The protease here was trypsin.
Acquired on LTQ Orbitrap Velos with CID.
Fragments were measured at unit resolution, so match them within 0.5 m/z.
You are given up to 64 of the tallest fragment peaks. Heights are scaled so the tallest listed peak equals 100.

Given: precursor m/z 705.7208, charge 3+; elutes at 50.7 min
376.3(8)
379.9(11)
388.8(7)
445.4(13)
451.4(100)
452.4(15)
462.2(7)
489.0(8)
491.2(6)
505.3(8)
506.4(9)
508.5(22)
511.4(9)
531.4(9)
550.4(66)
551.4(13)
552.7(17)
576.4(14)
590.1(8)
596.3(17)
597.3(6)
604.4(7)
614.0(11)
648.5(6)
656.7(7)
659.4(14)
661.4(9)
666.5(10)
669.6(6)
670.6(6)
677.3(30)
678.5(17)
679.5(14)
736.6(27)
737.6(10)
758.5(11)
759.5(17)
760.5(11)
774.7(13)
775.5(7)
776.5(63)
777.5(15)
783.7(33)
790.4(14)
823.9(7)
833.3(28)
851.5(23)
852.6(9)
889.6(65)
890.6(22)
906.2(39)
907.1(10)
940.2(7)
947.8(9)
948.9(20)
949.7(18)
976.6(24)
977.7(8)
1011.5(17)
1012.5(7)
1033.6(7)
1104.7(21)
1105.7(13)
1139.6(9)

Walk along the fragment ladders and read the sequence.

Converting the precursor at m/z 705.7208 (3+) to neutral mass gives 2114.141 Da.

The y ladder begins at 19.018 (water plus a proton) and is read from the C-terminus:
y1 451.4: +432.4 = K(+304.21)
y2 550.4: +99.0 = V
y3 679.5: +129.1 = E
y4 736.6: +57.1 = G
y5 851.5: +114.9 = D
y6 1011.5: +160.0 = C(+57.02)
y? 1139.6: +128.1 = perhaps Q, or A + G (order unknown)
From the final y ion to the whole peptide (MH+): 975.5 = an open gap

Starting from a proton (1.007), the b series reads from the N-terminus:
b2 505.3: +504.3 = perhaps A + E, or L/I + S, or T + V, after taking off the terminal +304.21 (order unknown)
b3 576.4: +71.1 = A
b4 677.3: +100.9 = T
b5 776.5: +99.2 = V
b6 889.6: +113.1 = L/I
b7 976.6: +87.0 = S
b8 1033.6: +57.0 = G
b9 1104.7: +71.1 = A

Combined: (504.3 Da)ATVLSGAC[+57.0215]DGEVK[+304.2054]. These steps give only the mass of each gap. I and L are not distinguished.

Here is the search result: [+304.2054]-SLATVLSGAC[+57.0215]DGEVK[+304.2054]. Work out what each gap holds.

The gap of 504.3 is [+304.2054]-SL, calculated 504.321.
Peptide mass: 2114.150 Da (calculated).

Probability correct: 99%
Labelled peaks: 451.4 = y1, 550.4 = y2, 679.5 = y3, 736.6 = y4, 851.5 = y5, 1011.5 = y6, 506.4 = y6^2, 1139.6 = y8, 614.0 = y9^2, 505.3 = b2, 576.4 = b3, 677.3 = b4, 776.5 = b5, 388.8 = b5^2, 889.6 = b6, 976.6 = b7, 489.0 = b7^2, 1033.6 = b8, 1104.7 = b9, 783.7 = b13^2, 833.3 = b14^2, 659.4 = b4-H2O, 508.5 = b8-H2O^2, 774.7 = b13-H2O^2, 823.9 = b14-H2O^2, 661.4 = y10-H2O^2 or y3-H2O, 452.4 = y1+i, 551.4 = y2+i, 678.5 = b4+i, 737.6 = y4+i, 777.5 = b5+i, 852.6 = y5+i, 890.6 = b6+i, 977.7 = b7+i, 1012.5 = y6+i, 1105.7 = b9+i